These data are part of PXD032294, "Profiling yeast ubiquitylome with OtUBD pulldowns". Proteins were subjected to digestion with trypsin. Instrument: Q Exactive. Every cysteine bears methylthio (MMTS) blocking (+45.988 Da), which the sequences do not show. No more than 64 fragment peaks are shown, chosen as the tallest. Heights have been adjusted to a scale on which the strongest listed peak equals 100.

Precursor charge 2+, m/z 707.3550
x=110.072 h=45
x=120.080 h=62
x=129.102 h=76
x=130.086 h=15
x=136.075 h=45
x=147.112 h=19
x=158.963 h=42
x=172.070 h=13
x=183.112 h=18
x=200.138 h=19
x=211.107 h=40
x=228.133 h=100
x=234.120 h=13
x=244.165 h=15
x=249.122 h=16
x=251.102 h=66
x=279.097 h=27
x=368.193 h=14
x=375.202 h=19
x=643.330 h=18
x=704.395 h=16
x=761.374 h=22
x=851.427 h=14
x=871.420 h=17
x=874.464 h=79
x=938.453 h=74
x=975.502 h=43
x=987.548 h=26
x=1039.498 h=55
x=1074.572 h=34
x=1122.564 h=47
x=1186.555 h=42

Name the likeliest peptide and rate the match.
INFTSM(+15.99)TQSQIK (very high, 99%)

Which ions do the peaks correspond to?
y1 (147.11) | y6 (704.40) | y7 (851.43) | y8 (938.45) | y9 (1039.50) | y10 (1186.56) | b2 (228.13) | b3 (375.20) | y1-H2O (129.10) | y1-NH3 (130.09) | y8-CH4SO (874.46) | y9-CH4SO (975.50) | b2-NH3 (211.11) | a2 (200.14) | internal FT (249.12) | imm. F (120.08)

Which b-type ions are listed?
b2 and b3.

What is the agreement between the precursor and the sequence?
theoretical_mz=707.3558; error=-1.1 ppm.

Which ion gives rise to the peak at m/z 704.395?
The ion y6 accounts for m/z 704.395: the last 6 residues (TQSQIK), charge 1+.

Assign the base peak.
At m/z 228.133: b2, corresponding to the first 2 residues (IN), charge 1+.